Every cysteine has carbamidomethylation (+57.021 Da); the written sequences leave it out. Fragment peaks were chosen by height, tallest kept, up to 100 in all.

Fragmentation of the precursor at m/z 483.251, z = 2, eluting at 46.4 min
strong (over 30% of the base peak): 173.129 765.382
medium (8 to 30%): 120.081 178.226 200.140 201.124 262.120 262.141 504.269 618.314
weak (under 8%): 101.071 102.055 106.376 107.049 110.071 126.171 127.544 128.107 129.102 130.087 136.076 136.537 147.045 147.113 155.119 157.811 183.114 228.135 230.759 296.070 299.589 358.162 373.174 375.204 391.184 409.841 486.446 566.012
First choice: TVFNIEDK (secure)
Elemental formula: C43H68N10O15 | Calculated mass: 964.4866 Da | Intensity explained: 83% | Cleavages seen: 6 of 7 | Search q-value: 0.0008
Annotation:
a2: 173.13
y6: 765.38
int. FN: 262.12
b2: 201.12
imm. F: 120.08
y2: 262.14
int. NI-CO: 200.14
y4: 504.27
y5: 618.31
y3-H2O: 373.17
y1: 147.11
y1-H2O: 129.10
y3: 391.18
int. FNI: 375.20
int. NI: 228.14
b2-H2O: 183.11
y1-NH3: 130.09
int. IED: 358.16
imm. E: 102.06

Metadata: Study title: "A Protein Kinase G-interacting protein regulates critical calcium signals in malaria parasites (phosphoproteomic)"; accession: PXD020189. Organism of origin: Plasmodium berghei ANKA. The study examines how the cGMP-dependent protein kinase PKG controls calcium signals in malaria parasites through its partner protein ICM1. Phosphoproteomic analysis in Plasmodium berghei gametocytes maps a densely phosphorylated ICM1 region whose phosphorylation depends on PKG activity. Recorded for this sample: strain: ANKA. Enzymatic digestion was performed using trypsin. Source instrument: Orbitrap Fusion Lumos.